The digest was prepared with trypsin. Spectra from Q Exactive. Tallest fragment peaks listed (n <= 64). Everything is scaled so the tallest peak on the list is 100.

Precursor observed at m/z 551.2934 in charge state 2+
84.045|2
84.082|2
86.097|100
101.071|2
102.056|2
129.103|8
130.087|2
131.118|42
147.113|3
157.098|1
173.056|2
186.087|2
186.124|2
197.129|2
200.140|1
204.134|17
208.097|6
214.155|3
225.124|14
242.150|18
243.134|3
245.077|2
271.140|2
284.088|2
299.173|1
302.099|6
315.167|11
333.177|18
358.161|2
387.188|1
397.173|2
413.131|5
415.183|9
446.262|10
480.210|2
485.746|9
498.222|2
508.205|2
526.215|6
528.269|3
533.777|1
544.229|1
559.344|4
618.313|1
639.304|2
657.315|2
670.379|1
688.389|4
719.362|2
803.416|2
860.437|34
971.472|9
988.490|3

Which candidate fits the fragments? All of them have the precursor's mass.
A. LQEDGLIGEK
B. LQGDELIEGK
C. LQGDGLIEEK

B = LQGDELIEGK.

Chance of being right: 0.99
What each peak is:
ion	m/z
imm(L/I)	86.097
y8	860.437
b2	242.150
y3	333.177
y2	204.134
b2-NH3	225.124
y3-H2O	315.167
y4	446.262
int. GDEL	415.183
y9-NH3	971.472
y9-H2O 2+	485.746
y1-H2O	129.103
int. GDE	302.099
b5-NH3	526.215
y6	688.389
y5	559.344
a2	214.155
y1	147.113
int. EL	243.134
y9	988.490
y2-H2O	186.124
imm(K-NH3)	84.082
int. DE	245.077
int. GDE-H2O	284.088
y7	803.416
imm(Q)	101.071
int. DEL	358.161
imm(E-H2O)	84.045
y1-NH3	130.087
b6-NH3	639.304
int. GD	173.056
int. QG	186.087
b4-NH3	397.173
imm(E)	102.056
y6-H2O	670.379
b3	299.173